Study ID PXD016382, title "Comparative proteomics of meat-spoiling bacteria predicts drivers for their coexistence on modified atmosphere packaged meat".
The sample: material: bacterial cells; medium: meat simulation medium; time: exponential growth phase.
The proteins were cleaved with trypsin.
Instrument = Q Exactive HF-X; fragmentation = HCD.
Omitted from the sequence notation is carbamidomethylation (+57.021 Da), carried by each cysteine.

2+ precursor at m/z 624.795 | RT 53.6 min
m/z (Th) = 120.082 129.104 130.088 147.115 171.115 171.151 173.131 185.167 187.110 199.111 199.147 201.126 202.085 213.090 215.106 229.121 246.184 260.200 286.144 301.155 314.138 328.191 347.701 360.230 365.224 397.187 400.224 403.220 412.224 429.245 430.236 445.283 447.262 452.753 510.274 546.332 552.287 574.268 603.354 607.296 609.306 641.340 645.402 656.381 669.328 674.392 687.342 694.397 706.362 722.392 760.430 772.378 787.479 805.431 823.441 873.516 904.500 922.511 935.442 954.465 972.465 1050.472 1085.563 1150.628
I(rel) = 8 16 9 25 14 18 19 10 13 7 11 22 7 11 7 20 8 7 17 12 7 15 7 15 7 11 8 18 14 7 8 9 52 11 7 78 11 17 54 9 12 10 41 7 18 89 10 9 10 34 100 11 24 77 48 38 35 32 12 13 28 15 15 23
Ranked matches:
#1 TPDYMFEFAK, probability 90%
Elemental formula: C59H81N11O17S; Calculated monoisotopic mass: 1247.5533 Da; Share of listed intensity explained: 15%; Backbone bonds with an ion: 7 of 9; Order not fixed by the main ion series: F6-E7, F8-A9
What each peak is:
* 147.115 = y1
* 201.126 = y2-NH3
* 286.144 = a3
* 574.268 = y9^2+
* 129.104 = y1-H2O
* 1050.472 = y8
* 171.115 = a2
* 935.442 = y7
* 772.378 = y6
* 641.340 = y5
* 130.088 = y1-NH3
* 120.082 = imm(F)
* 199.111 = b2
* 365.224 = y3
* 314.138 = b3